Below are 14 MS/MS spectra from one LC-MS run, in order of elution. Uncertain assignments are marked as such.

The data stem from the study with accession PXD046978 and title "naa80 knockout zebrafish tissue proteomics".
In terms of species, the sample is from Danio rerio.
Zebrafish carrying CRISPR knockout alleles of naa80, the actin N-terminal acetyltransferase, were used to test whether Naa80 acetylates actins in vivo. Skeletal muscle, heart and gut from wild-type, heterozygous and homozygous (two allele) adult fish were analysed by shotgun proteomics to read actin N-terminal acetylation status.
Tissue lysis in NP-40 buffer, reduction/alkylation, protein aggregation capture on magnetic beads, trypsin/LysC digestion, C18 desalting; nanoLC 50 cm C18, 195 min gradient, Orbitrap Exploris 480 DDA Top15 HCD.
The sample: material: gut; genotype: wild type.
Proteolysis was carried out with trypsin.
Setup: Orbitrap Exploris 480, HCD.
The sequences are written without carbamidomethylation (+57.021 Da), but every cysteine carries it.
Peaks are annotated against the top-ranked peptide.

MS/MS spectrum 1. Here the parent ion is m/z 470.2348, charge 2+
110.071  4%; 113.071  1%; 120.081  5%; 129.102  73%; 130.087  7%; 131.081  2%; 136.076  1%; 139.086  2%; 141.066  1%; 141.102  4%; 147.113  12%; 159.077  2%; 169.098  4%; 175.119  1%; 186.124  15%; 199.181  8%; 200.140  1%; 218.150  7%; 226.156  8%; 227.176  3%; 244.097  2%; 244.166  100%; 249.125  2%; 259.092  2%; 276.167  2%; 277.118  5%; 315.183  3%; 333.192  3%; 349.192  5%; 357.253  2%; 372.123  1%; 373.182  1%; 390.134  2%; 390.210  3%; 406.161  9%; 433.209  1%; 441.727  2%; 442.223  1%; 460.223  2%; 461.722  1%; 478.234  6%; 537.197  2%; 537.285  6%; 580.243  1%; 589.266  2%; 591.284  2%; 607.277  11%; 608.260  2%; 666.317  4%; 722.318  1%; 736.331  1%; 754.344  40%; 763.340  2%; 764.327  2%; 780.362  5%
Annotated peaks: [(120.08, "Imm-F"), (129.10, "y1-H2O"), (130.09, "y1-NH3"), (147.11, "y1"), (169.10, "b2-NH3"), (186.12, "b2"), (200.14, "y2-H2O"), (218.15, "y2"), (315.18, "b3-H2O"), (333.19, "b3"), (349.19, "y3"), (372.12, "internal EEM-H2O"), (390.13, "internal EEM"), (406.16, "internal FEE"), (433.21, "y7-NH3 2+"), (441.73, "y7 2+"), (460.22, "y4-H2O"), (461.72, "parent-NH3 2+"), (478.23, "y4"), (589.27, "y5-H2O"), (591.28, "b5"), (607.28, "y5"), (722.32, "b6"), (736.33, "y6-H2O"), (754.34, "y6")]
Hits:
#1 GKFEEMAK, 99%
Matched intensity: 55% | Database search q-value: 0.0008 | Neutral mass: 938.455 Da

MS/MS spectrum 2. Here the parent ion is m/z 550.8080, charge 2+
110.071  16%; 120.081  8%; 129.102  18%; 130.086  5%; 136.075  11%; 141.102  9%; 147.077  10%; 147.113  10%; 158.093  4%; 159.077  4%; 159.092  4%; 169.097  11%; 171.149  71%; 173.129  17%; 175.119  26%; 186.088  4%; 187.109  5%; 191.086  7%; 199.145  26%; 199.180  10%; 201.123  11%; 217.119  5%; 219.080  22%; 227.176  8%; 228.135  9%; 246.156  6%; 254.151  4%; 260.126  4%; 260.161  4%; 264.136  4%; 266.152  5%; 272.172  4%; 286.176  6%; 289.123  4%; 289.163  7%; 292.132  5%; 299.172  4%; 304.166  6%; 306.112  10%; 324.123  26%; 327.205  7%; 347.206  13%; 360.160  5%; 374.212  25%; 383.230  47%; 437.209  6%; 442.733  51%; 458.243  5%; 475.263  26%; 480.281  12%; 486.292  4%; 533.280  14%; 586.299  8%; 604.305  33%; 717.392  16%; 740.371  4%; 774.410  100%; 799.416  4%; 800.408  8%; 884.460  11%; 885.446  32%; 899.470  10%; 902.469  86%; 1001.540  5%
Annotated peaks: [(158.09, "y1-NH3"), (171.15, "a2"), (175.12, "y1"), (186.09, "internal QG"), (199.15, "b2"), (228.14, "internal VQ"), (246.16, "y2"), (299.17, "internal QGL"), (327.21, "b3"), (347.21, "y3"), (442.73, "y8-H2O 2+"), (475.26, "y4"), (480.28, "b5-NH3"), (586.30, "y5-H2O"), (604.31, "y5"), (717.39, "y6"), (774.41, "y7"), (884.46, "y8-H2O"), (885.45, "y8-NH3"), (902.47, "y8"), (1001.54, "y9")]
Hits:
#1 VVQGLEQTAR, 99%
Matched intensity: 57% | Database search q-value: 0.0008 | Neutral mass: 1099.601 Da

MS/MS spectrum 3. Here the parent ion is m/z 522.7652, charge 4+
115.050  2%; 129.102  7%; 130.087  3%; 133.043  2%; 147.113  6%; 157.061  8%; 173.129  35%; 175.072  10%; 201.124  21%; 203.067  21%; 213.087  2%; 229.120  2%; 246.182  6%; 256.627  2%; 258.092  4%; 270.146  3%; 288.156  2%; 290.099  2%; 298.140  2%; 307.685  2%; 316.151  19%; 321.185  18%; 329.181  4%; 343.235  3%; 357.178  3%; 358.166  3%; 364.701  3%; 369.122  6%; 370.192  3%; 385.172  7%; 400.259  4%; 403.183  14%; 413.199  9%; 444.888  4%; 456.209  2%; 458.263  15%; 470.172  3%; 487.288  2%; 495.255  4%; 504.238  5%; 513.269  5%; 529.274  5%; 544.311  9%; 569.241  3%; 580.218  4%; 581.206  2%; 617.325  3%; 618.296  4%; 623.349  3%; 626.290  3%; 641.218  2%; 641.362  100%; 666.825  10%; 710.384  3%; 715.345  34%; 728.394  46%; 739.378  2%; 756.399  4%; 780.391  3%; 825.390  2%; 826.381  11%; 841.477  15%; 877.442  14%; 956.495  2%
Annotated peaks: [(256.63, "b4-NH3 2+"), (370.19, "b6-NH3 2+"), (444.89, "y11 3+"), (504.24, "y4"), (529.27, "b4"), (617.33, "y5"), (618.30, "y10 2+"), (666.83, "y11 2+"), (739.38, "b6-NH3"), (756.40, "b6"), (780.39, "y6"), (877.44, "y7")]
Hits:
#1 KREDINPDDKPYIEEAR, 90%
Matched intensity: 10% | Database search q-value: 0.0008 | Neutral mass: 2087.032 Da

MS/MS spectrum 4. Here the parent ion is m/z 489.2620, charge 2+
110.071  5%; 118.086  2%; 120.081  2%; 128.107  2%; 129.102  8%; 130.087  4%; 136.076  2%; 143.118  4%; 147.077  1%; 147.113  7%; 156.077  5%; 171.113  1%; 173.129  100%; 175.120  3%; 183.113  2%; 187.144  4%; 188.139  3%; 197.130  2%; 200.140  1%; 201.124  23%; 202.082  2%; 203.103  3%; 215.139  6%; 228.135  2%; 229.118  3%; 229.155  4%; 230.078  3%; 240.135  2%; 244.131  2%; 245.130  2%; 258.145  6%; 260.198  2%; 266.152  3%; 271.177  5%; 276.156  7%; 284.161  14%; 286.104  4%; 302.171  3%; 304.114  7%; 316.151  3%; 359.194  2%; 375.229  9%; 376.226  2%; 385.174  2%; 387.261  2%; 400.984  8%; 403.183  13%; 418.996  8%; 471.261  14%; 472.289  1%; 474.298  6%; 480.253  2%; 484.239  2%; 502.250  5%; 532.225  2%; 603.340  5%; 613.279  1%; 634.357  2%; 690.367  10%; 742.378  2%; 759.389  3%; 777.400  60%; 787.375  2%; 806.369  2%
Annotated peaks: [(129.10, "y1-H2O"), (130.09, "y1-NH3"), (147.11, "y1"), (173.13, "a2"), (183.11, "b2-H2O"), (201.12, "b2"), (229.12, "internal EV"), (258.15, "y2-H2O"), (276.16, "y2"), (286.10, "internal SSE-H2O"), (302.17, "y5 2+"), (304.11, "internal SSE"), (316.15, "internal SEV"), (403.18, "internal SSEV"), (474.30, "y4"), (480.25, "parent-H2O 2+"), (603.34, "y5"), (690.37, "y6"), (759.39, "y7-H2O"), (777.40, "y7")]
Hits:
#1 SLSSEVVEK, 99%
Matched intensity: 65% | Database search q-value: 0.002 | Neutral mass: 976.509 Da

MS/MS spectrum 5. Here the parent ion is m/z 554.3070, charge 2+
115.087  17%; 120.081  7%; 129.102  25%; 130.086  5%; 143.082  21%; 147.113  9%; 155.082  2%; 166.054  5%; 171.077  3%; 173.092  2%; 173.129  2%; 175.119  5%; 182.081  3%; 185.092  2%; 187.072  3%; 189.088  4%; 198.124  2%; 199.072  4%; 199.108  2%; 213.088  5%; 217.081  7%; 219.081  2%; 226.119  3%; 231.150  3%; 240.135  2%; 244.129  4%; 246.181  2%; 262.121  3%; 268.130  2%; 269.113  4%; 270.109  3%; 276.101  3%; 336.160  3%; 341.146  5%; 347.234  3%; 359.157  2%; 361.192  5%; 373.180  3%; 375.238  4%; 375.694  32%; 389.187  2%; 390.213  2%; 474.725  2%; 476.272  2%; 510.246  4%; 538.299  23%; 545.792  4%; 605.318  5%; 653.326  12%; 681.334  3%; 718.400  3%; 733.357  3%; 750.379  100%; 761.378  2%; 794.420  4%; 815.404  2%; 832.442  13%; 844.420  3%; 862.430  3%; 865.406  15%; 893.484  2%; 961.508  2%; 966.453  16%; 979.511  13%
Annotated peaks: [(120.08, "Imm-F"), (129.10, "y1-H2O"), (130.09, "y1-NH3"), (147.11, "y1"), (246.18, "y2"), (347.23, "y3"), (390.21, "b3"), (476.27, "y4"), (545.79, "parent-NH3 2+"), (605.32, "y5"), (718.40, "y6"), (761.38, "b6"), (832.44, "y7"), (844.42, "b7-H2O"), (862.43, "b7"), (961.51, "b8"), (979.51, "y8")]
Hits:
#1 KFNIEETVK, 99%
Matched intensity: 23% | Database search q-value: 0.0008 | Neutral mass: 1106.599 Da

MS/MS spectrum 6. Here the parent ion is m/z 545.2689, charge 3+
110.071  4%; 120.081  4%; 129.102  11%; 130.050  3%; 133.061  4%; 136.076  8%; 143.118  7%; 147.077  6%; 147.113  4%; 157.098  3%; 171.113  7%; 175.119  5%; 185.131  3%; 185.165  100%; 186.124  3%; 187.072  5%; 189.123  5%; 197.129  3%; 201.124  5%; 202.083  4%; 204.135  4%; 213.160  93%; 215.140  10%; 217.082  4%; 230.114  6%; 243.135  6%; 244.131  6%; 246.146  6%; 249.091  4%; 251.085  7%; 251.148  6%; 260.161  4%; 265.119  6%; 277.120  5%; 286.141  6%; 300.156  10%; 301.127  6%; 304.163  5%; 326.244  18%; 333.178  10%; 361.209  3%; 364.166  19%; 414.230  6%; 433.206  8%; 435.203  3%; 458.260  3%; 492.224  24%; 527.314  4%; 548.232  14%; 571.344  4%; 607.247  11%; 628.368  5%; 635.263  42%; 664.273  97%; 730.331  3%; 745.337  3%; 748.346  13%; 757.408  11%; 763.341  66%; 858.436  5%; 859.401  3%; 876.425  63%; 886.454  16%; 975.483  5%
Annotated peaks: [(175.12, "y1"), (304.16, "y2"), (433.21, "y3"), (458.26, "b4"), (548.23, "y4"), (571.34, "b5"), (628.37, "b6"), (635.26, "y5"), (748.35, "y6"), (757.41, "b7"), (886.45, "b8")]
Hits:
#1 KVTELGEELSDEER, 99%
Matched intensity: 15% | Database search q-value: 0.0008 | Neutral mass: 1632.785 Da

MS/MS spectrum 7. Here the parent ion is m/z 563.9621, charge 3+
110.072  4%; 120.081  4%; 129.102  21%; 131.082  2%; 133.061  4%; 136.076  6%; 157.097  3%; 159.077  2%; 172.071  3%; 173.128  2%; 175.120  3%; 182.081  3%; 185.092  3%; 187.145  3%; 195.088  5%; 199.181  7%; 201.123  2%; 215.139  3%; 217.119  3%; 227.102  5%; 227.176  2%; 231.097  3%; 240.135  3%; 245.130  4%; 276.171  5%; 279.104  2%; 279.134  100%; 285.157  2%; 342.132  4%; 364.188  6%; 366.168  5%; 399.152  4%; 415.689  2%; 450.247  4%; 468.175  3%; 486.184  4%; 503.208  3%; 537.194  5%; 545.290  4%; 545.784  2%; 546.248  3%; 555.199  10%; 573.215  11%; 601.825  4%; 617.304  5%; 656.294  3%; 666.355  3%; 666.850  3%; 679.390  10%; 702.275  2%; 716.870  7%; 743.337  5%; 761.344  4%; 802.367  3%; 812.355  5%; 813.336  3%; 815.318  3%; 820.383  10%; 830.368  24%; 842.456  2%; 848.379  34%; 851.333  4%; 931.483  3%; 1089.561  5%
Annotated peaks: [(131.08, "a2"), (159.08, "b2"), (175.12, "y1"), (240.14, "b3-H2O"), (545.29, "y10 2+"), (601.83, "y11 2+"), (666.36, "y12 2+"), (716.87, "y13 2+"), (931.48, "y8"), (1089.56, "y10")]
Hits:
#1 GTVTEISAADKAEELR, 90%
Matched intensity: 8% | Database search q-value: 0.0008 | Neutral mass: 1688.864 Da

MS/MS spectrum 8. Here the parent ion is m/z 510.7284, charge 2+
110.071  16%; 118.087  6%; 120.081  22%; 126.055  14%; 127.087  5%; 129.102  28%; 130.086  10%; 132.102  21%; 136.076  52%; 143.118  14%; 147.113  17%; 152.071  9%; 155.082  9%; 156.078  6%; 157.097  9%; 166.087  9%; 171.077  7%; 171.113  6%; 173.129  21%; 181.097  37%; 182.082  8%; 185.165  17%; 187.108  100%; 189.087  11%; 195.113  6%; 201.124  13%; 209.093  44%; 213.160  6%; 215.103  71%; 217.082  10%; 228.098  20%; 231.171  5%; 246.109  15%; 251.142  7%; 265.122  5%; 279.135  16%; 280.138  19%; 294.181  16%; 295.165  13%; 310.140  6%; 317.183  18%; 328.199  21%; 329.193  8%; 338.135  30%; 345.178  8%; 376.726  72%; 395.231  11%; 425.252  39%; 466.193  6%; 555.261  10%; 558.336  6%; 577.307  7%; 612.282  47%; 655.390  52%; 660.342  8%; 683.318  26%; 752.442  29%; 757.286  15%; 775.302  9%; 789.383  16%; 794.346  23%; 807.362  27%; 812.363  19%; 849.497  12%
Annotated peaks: [(120.08, "Imm-F"), (129.10, "y1-H2O"), (130.09, "y1-NH3"), (147.11, "y1"), (181.10, "a2"), (209.09, "b2"), (294.18, "y2"), (310.14, "a3"), (338.14, "b3"), (395.23, "y3"), (466.19, "b5"), (555.26, "y4"), (612.28, "y5"), (683.32, "y6"), (794.35, "y7-H2O"), (812.36, "y7")]
Hits:
#1 [Gln->pyro-Glu]-QPEAGCTFK, 99%
Matched intensity: 28% | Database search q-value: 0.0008 | Neutral mass: 1019.442 Da

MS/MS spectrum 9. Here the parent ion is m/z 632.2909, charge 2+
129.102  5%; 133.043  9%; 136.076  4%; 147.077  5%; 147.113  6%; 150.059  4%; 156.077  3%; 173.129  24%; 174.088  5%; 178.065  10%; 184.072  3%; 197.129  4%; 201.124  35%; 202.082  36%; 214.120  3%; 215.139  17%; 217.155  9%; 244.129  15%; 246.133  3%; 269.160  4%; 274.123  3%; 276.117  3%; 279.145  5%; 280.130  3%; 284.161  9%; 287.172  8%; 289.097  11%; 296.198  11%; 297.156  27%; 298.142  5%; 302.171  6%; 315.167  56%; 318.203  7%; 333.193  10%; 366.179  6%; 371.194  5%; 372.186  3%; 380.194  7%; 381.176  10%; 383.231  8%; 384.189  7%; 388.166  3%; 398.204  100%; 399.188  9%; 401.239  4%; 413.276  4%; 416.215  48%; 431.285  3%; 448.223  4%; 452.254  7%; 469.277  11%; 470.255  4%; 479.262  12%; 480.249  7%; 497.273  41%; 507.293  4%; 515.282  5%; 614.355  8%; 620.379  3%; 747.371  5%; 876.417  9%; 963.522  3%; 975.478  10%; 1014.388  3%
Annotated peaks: [(129.10, "y1-H2O"), (133.04, "a1"), (147.11, "y1"), (289.10, "b2"), (333.19, "y2"), (388.17, "b3"), (448.22, "y3"), (747.37, "y6"), (876.42, "y7"), (975.48, "y8")]
Hits:
#1 CQVEGEIDWK, 90%
Matched intensity: 10% | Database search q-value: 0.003 | Neutral mass: 1262.567 Da

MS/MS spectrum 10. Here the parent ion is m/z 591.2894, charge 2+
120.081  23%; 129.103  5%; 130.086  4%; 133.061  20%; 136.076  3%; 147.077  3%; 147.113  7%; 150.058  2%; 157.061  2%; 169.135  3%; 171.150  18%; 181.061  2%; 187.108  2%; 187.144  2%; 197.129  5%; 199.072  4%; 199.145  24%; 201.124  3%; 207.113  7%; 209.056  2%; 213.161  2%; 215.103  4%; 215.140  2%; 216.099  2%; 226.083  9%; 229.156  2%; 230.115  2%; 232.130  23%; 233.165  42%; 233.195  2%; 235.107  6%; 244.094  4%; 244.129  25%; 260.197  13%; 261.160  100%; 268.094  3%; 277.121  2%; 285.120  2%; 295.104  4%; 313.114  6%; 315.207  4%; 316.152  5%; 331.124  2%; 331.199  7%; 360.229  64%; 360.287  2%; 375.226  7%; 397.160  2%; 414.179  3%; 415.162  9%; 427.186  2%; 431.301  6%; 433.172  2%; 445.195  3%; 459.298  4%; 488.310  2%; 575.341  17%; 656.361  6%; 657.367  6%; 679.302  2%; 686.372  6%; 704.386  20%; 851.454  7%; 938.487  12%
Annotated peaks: [(120.08, "Imm-F"), (129.10, "y1-H2O"), (130.09, "y1-NH3"), (147.11, "y1"), (216.10, "a2"), (226.08, "b2-H2O"), (244.09, "b2"), (260.20, "y2"), (313.11, "b3-H2O"), (316.15, "internal SID"), (331.12, "b3"), (375.23, "y3"), (445.20, "internal ESID"), (488.31, "y4"), (575.34, "y5"), (686.37, "y6-H2O"), (704.39, "y6"), (851.45, "y7"), (938.49, "y8")]
Hits:
#1 ENSFESIDLK, 99%
Matched intensity: 26% | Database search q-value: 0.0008 | Neutral mass: 1180.564 Da

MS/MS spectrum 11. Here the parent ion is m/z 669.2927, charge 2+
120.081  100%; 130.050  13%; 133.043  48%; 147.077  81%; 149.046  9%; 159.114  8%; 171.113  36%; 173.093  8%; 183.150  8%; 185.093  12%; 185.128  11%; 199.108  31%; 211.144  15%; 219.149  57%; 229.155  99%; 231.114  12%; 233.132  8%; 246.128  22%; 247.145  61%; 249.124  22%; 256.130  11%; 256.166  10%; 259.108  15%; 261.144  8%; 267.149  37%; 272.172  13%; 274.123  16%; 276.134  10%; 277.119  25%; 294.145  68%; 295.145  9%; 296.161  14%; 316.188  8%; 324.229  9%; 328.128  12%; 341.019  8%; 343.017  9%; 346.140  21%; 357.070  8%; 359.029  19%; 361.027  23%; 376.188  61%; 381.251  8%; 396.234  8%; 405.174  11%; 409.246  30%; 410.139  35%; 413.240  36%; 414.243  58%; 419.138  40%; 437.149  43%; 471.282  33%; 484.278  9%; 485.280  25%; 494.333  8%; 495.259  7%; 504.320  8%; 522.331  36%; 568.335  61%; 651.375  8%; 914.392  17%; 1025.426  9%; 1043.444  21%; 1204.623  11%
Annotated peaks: [(120.08, "Imm-F"), (267.15, "a2"), (295.15, "b2"), (914.39, "y8"), (1025.43, "y9-H2O"), (1043.44, "y9")]
Hits:
#1 FFEGTADEMYK, 60%
Neutral mass: 1336.571 Da

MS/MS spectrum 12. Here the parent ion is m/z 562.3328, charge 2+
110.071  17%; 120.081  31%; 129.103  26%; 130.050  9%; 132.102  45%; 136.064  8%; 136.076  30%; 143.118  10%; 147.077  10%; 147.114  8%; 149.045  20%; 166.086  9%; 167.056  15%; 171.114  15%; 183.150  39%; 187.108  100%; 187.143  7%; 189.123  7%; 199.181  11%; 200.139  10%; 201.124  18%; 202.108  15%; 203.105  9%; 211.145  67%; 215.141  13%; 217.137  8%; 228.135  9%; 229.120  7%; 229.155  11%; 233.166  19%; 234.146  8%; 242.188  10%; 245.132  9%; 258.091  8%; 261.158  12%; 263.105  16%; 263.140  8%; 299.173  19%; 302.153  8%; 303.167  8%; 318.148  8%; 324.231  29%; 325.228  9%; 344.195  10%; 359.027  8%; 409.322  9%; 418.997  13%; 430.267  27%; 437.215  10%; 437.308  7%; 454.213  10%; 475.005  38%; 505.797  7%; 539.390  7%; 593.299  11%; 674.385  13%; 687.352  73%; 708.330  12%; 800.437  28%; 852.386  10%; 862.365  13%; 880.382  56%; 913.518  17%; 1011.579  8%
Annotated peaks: [(129.10, "y1-H2O"), (147.11, "y1"), (183.15, "a2"), (211.15, "b2"), (234.15, "y2"), (324.23, "b3"), (409.32, "a4"), (430.27, "y4"), (437.31, "b4"), (454.21, "internal PCPV"), (505.80, "y9 2+"), (687.35, "y6"), (800.44, "y7"), (913.52, "y8")]
Hits:
#1 LPLLPCPVSK, 99%
Matched intensity: 31% | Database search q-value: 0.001 | Neutral mass: 1122.651 Da

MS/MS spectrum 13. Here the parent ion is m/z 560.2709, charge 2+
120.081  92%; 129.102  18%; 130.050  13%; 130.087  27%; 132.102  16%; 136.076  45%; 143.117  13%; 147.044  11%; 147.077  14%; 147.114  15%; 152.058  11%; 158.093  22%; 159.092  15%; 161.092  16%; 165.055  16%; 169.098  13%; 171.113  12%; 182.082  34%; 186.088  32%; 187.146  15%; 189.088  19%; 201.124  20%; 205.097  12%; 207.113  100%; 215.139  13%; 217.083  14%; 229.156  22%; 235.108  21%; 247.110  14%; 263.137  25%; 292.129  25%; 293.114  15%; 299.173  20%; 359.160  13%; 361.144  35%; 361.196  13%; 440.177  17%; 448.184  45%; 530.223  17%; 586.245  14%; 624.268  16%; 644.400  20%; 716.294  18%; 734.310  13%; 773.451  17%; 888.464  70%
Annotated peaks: no ion series assigned
Hits: no peptide assigned
Neutral mass: 1118.527 Da

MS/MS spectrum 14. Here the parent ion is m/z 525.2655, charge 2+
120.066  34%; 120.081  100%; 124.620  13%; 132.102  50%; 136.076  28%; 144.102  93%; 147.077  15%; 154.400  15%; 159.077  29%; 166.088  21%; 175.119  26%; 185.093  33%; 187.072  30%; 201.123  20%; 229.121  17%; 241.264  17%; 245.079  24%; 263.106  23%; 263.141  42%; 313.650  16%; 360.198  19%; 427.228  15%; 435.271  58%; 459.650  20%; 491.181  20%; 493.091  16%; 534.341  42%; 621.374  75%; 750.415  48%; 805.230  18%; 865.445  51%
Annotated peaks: [(120.08, "Imm-F"), (159.08, "internal AD-CO"), (175.12, "y1"), (185.09, "b2"), (187.07, "internal AD"), (245.08, "internal DE"), (435.27, "y3"), (534.34, "y4"), (621.37, "y5"), (750.42, "y6"), (865.45, "y7")]
Hits:
#1 [Acetyl]-AADESVFLR, 99%
Matched intensity: 50% | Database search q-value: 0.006 | Neutral mass: 1048.516 Da